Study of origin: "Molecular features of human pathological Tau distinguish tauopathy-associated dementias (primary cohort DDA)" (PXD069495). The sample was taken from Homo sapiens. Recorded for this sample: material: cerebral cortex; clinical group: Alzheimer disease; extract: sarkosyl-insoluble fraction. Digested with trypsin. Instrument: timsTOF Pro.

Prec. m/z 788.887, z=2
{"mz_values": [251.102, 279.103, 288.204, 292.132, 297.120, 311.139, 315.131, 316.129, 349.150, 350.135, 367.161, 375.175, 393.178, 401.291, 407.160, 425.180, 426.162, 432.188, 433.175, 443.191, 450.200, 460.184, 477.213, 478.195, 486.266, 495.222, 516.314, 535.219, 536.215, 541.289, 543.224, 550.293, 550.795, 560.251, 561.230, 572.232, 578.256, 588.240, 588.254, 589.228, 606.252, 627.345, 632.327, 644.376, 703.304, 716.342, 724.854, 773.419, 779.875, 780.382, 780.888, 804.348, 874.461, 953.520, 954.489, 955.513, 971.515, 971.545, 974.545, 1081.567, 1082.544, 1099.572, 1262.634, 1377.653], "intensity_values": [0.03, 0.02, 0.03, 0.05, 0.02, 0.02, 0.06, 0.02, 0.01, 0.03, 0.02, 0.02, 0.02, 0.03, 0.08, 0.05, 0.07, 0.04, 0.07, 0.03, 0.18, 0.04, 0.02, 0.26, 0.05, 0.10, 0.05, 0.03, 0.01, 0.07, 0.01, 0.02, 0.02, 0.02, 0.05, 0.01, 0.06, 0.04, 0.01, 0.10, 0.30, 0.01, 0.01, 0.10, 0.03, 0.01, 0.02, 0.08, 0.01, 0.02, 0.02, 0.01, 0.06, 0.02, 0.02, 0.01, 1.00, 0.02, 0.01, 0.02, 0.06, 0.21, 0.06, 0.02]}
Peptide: GAADYQPTEQDILR 99%
PTMs: none
Calculated mass: 1575.7529 Da
Organism: Homo sapiens
Peptide ends: one end was not made by the enzyme
Residues the ladder does not order: G1-A2, L13-R14
Peak identities: 971.515 (y(8)), 606.252 (b(6)), 478.195 (b(5)), 1099.572 (y(9)), 450.200 (a(5)), 644.376 (y(5)), 589.228 (b(6)-NH3), 773.419 (y(6)), 407.160 (internal-DYQ), 541.289 (y(9)-H2O++), 315.131 (b(4)), 578.256 (a(6)), 1262.634 (y(10)), 874.461 (y(7)), 1082.544 (y(9)-NH3), 486.266 (y(8)++), 516.314 (y(4)), 292.132 (internal-YQ), 460.184 (b(5)-H2O), 588.240 (b(6)-H2O), 703.304 (b(7)), 288.204 (y(2)), 401.291 (y(3)), 350.135 (internal-ADY), 780.888 (precursor-NH3++ isotope), 550.795 (y(9)++ isotope), 550.293 (y(9)++), 953.520 (y(8)-H2O), 297.120 (b(4)-H2O), 780.382 (precursor-NH3++), 954.489 (y(8)-NH3), 1081.567 (y(9)-H2O), 1377.653 (y(11)), 724.854 (y(12)++), 779.875 (precursor-H2O++), 804.348 (b(8)), 716.342 (y(12)-NH3++), 627.345 (y(5)-NH3)